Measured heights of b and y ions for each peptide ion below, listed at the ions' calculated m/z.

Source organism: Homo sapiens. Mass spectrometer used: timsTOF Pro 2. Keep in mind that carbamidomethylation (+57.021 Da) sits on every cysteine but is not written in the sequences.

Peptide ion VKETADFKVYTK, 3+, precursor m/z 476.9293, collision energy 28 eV
248.1605	83 y(2)
357.2133	10 b(3)
393.2314	57 y(6)²⁺
411.2238	63 y(3)
450.7449	44 y(7)²⁺
486.2635	36 y(8)²⁺
510.2922	91 y(4)
529.2980	10 b(5)
536.7873	88 y(9)²⁺
601.3086	58 y(10)²⁺
638.3872	21 y(5)
644.3250	100 b(6)
665.3561	10 y(11)²⁺
785.4556	46 y(6)
791.3934	10 b(7)
900.4825	23 y(7)
971.5197	53 y(8)
1072.5674	10 y(9)

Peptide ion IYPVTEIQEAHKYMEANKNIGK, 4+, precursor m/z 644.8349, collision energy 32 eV
317.2183	80 y(3)
374.2074	49 b(3)
431.2613	55 y(4)
437.2431	71 y(8)²⁺
502.7633	38 y(9)²⁺
648.3425	37 y(11)²⁺
673.3992	72 y(6)
703.3661	14 b(6)
716.8719	67 y(12)²⁺
744.4363	14 y(7)
880.9410	34 y(15)²⁺
937.4831	74 y(16)²⁺
1002.0044	67 y(17)²⁺
1004.5193	47 y(9)
1052.5282	100 y(18)²⁺
1102.0624	17 y(19)²⁺
1167.5826	26 y(10)
1295.6776	26 y(11)

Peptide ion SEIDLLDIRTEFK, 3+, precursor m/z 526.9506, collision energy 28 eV
294.1812	42 y(2)
524.2715	16 y(4)
625.3430	14 y(10)²⁺
681.8850	90 y(11)²⁺
793.4567	100 y(6)
908.4836	17 y(7)
1021.5677	29 y(8)
1134.6517	14 y(9)

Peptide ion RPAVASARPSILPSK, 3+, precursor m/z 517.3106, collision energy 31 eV
234.1448	11 y(2)
254.1611	4 b(2)
325.1983	6 b(3)
327.1901	11 b(7)²⁺
331.1976	30 y(3)
371.2289	10 y(7)²⁺
405.2407	15 b(8)²⁺
424.2667	11 b(4)
444.2816	1 y(4)
453.7670	11 b(9)²⁺
484.7980	6 y(9)²⁺
495.3038	13 b(5)
497.2831	42 b(10)²⁺
553.8251	75 b(11)²⁺
563.8326	3 y(11)²⁺
582.3358	5 b(6)
610.3671	100 b(12)²⁺
613.3668	6 y(12)²⁺
644.3978	5 y(6)
648.8853	3 y(13)²⁺
653.3729	9 b(7)
658.8935	9 b(13)²⁺
697.4117	5 y(14)²⁺
702.4095	17 b(14)²⁺
741.4505	7 y(7)
809.4741	5 b(8)
897.5516	6 y(8)
906.5268	4 b(9)
968.5887	1 y(9)
993.5588	5 b(10)
1055.6207	6 y(10)
1106.6429	3 b(11)
1126.6578	6 y(11)
1219.7269	3 b(12)
1225.7263	4 y(12)
1296.7634	1 y(13)
1393.8162	1 y(14)

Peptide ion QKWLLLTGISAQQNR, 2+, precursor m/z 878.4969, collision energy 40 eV
417.2205	28 y(3)
443.2401	85 b(3)
556.3242	46 b(4)
616.3162	24 y(5)
669.4083	31 b(5)
703.3482	47 y(6)
782.4923	27 b(6)
816.4323	58 y(7)
873.4537	63 y(8)
883.5400	57 b(7)
974.5014	100 y(9)
1053.6455	28 b(9)
1087.5854	74 y(10)
1140.6776	11 b(10)
1200.6696	43 y(11)
1211.7147	11 b(11)
1313.7535	66 y(12)
1499.8329	12 y(13)
1581.8748	24 b(14)

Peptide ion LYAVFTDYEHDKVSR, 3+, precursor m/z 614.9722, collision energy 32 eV
262.1510	26 y(2)
277.1547	21 b(2)
348.1918	21 b(3)
489.3144	24 y(4)
517.2567	100 y(8)²⁺
574.7702	10 y(9)²⁺
604.3413	11 y(5)
625.2940	95 y(10)²⁺
698.8282	51 y(11)²⁺
741.4002	50 y(6)
748.3624	68 y(12)²⁺
783.8810	52 y(13)²⁺
865.4127	58 y(14)²⁺
870.4428	66 y(7)
1033.5061	45 y(8)
1148.5331	11 y(9)
1249.5808	35 y(10)
1396.6492	27 y(11)

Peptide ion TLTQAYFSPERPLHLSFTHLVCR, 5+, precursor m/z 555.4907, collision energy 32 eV
335.1496	88 y(2)
434.2180	16 y(3)
510.2582	49 y(8)²⁺
515.2824	36 b(5)
547.3021	100 y(4)
566.8002	27 y(9)²⁺
684.3610	12 y(5)
740.3981	12 y(12)²⁺
785.4087	51 y(6)
818.4487	12 y(13)²⁺
931.4963	12 y(15)²⁺
932.4771	72 y(7)
975.0123	68 y(16)²⁺
1019.5091	89 y(8)
1132.5931	44 y(9)
1479.7889	49 y(12)

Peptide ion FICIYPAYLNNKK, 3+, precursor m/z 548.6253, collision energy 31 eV
261.1598	31 b(2)
389.2507	51 y(3)
390.2242	76 y(6)²⁺
421.1904	87 b(3)
474.2691	59 y(8)²⁺
503.2936	36 y(4)
534.2745	59 b(4)
555.8007	59 y(9)²⁺
616.3777	53 y(5)
779.4410	77 y(6)
850.4781	76 y(7)
947.5309	100 y(8)
1110.5942	33 y(9)
1141.5751	29 b(9)

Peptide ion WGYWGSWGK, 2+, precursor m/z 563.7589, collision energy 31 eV
390.2136	59 y(3)
407.1714	37 b(3)
477.2456	72 y(4)
534.2671	63 y(5)
720.3464	82 y(6)
883.4097	100 y(7)
940.4312	53 y(8)